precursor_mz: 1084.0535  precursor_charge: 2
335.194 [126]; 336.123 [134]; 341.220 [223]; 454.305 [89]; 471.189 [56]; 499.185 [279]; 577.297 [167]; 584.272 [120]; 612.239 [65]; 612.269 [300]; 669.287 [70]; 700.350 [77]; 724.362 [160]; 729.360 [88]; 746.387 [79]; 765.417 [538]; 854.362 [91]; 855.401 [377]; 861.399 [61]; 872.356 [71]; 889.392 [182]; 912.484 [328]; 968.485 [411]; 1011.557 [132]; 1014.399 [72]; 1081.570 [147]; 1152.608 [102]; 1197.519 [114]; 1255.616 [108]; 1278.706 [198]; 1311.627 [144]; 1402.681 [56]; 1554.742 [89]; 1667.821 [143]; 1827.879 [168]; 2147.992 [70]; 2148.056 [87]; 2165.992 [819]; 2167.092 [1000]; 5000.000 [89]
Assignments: {"y3 +STK": 335.194, "y7": 765.417, "y8 +F": 912.484, "y9 +V": 1011.557, "y12 +PGL": 1278.706, "b3 +NLL": 341.220, "b4 +L": 454.305, "b6 +C[+57.0215]D": 729.360, "b7 +C[+57.0215]": 889.392, "b11": 1255.616, "b12 +F": 1402.681, "b7-17": 872.356, "a7": 861.399, "prec": 2167.092}
Best candidate: NLLLC[+57.0215]DC[+57.0215]PGLVFPSFVSTK (prob. 90%)
Modified residues: carbamidomethylation on C5 and carbamidomethylation on C7
Formula: C98H155N23O28S2
Calculated monoisotopic mass: 2166.0853 Da
Error: +3.3 ppm
Intensity explained: 42%
Backbone bonds with an ion: 8 of 18
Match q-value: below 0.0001
Order not fixed by the main ion series: N1-L3, C5-D6, P8-L10, P13-V16, S17-K19

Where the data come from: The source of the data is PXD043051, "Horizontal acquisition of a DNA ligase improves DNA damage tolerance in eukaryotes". Organism: Adineta vaga. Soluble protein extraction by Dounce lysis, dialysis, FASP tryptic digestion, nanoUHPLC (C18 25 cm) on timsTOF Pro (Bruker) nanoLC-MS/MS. Experimental condition: material: whole animal soluble protein extract. The proteins had been digested by trypsin. MS/MS acquired on timsTOF Pro.